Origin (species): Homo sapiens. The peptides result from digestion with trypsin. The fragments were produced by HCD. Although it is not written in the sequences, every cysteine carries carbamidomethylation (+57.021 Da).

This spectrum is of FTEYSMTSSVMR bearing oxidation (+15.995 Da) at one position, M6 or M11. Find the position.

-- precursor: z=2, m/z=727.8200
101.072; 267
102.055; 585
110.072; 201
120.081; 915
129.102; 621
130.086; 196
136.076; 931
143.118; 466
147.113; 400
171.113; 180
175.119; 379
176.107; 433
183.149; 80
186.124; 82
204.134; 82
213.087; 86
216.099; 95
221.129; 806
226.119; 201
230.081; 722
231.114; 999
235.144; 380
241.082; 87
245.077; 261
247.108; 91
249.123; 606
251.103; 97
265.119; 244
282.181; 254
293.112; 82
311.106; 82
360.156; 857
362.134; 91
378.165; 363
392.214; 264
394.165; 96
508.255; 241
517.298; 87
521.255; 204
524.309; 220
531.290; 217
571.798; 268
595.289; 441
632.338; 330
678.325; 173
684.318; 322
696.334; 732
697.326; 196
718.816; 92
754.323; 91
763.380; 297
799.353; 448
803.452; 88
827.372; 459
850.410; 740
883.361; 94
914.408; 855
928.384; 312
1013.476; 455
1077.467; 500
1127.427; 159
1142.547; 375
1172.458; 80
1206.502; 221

Position of the modification: M11. Written out: FTEYSMTSSVM[+15.9949]R. ion(s): y4 at 508.255, y5 at 595.289 and y6 at 696.334 | fits: M11 | does not fit: M6.

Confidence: 99%
Explained peaks: {"102.055": "imm. E", "120.081": "imm. F", "136.076": "imm. Y", "175.119": "y1", "221.129": "a2", "231.114": "b2-H2O", "249.123": "b2", "251.103": "int YS", "265.119": "int EY-CO", "293.112": "int EY", "360.156": "b3-H2O", "378.165": "b3", "508.255": "y4", "531.290": "y5-CH4SO", "595.289": "y5", "632.338": "y6-CH4SO", "678.325": "y6-H2O", "696.334": "y6", "718.816": "precursor-H2O 2+", "763.380": "y7-CH4SO", "827.372": "y7", "850.410": "y8-CH4SO", "914.408": "y8", "1013.476": "y9-CH4SO", "1077.467": "y9", "1206.502": "y10"}